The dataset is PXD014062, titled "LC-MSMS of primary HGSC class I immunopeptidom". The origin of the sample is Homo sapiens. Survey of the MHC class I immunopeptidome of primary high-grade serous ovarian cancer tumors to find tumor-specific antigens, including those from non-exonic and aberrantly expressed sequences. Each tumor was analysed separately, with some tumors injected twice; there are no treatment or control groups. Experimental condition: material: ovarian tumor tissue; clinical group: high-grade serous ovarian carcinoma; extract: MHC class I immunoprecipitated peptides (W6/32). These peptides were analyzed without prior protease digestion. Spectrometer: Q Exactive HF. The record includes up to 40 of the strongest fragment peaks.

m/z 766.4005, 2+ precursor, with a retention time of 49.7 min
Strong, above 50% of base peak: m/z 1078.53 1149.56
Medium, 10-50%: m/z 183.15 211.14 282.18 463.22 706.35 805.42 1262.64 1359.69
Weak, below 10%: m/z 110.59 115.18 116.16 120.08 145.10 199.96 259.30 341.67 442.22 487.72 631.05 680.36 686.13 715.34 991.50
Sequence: TAPLASWVRSPPSY
How sure: confident
Modifications: none; Formula: C71H106N18O20; Mass error: +2.2 ppm; Cleavages seen: 8 of 13; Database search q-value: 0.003; Protein: Synaptopodin (SYNPO, Q8N3V7); Location: 571-584; Measured neutral mass: 1530.786 Da; Residues the ladder does not order: T1-A2, R9-S10, P11-Y14
Matched peaks: 145.10: a2; 183.15: PL-CO internal; 211.14: PL internal; 282.18: APL internal; 463.22: y4; 680.36: y12 2+; 706.35: y6; 805.42: y7; 991.50: y8; 1078.53: y9; 1149.56: y10; 1262.64: y11; 1359.69: y12